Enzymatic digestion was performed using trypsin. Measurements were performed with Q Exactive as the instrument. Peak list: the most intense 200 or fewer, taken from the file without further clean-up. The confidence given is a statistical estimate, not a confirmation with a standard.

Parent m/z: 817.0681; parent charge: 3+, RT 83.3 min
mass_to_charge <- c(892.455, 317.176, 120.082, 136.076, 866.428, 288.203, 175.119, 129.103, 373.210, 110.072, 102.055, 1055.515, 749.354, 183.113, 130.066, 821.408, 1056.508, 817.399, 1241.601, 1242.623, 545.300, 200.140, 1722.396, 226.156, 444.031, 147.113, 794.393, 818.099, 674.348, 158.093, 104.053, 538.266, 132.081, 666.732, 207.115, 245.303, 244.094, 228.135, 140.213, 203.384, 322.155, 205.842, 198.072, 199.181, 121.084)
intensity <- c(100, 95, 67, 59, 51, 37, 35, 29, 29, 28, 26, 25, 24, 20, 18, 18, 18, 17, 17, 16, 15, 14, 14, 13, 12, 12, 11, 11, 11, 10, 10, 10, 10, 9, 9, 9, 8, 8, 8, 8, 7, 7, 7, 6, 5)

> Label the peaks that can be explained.
102.055 a1, 110.072 H immonium, 120.082 F immonium, 121.084 F immonium+i, 136.076 Y immonium, 158.093 y1-NH3, 175.119 y1, 244.094 int(NE), 288.203 y2, 538.266 b5, 545.300 y4, 674.348 y5, 749.354 b8-H2O, 821.408 y6, 866.428 b9, 892.455 y7, 1055.515 y8, 1241.601 y9

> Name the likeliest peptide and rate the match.
EAVHTASAVVNEWYAFEQELR
Estimated confidence: 99%
Lower-ranked matches: none

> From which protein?
DUF2764 domain-containing protein (HMPREF9195_00222, A0AA87NRQ1, Treponema medium), residues 53 to 73.